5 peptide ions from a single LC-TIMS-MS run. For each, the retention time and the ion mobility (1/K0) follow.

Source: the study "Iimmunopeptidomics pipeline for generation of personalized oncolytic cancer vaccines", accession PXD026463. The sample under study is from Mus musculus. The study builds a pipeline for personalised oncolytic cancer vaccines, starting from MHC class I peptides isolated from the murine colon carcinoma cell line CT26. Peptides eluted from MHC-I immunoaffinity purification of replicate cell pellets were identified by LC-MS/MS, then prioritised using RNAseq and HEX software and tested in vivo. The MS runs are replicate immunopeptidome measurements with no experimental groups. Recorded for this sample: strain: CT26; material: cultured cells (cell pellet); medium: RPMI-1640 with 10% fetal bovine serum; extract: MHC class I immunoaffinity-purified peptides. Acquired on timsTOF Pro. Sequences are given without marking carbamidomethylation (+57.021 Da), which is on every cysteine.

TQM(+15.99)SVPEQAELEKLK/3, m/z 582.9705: 15.7 min, 1/K0 0.893
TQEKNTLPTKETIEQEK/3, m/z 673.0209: 11.1 min, 1/K0 0.948
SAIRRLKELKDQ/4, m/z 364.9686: 9.6 min, 1/K0 0.713
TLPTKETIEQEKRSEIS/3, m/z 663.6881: 12.6 min, 1/K0 0.949
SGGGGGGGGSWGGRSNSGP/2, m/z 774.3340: 9.9 min, 1/K0 0.992